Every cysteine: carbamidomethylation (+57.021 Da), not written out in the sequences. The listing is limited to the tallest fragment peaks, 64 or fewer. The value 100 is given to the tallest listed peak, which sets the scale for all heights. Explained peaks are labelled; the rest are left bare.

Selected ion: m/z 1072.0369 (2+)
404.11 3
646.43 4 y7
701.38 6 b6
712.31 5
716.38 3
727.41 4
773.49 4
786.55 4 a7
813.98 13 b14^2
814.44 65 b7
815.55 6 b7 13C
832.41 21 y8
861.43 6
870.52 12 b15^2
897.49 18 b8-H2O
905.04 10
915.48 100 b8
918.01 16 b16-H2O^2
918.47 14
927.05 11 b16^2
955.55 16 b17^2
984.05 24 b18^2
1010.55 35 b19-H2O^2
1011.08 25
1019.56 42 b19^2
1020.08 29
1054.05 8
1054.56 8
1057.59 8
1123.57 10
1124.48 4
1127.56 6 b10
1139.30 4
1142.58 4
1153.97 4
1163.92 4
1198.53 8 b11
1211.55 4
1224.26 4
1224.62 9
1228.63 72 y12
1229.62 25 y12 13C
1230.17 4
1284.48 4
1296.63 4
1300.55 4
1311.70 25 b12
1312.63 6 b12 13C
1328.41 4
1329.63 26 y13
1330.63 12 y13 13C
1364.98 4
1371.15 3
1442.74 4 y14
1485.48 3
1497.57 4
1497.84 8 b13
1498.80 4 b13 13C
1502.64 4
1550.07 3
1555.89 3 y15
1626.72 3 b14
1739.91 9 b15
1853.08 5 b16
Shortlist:
1. DSDNRLLTPDALWELLGGAS, probability 99%
PTMs: none
Chemical formula: C93H147N25O33
Theoretical neutral mass: 2142.0593 Da
Mass error: -0.0 ppm
Explained intensity: 74%
Cleavages seen: 14 of 19
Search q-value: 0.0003
Species: Acidithiobacillus caldus
Precursor neutral mass: 2142.059 Da
Stretches of unproven order: D1-R5, P9-D10

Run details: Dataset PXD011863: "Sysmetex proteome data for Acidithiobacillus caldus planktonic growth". The sample under study is from Acidithiobacillus caldus. Sample details: material: planktonic cells. The protein sample was treated with trypsin for digestion. Instrument used: LTQ Orbitrap Elite. Expect fragment mass errors of up to 0.5 m/z.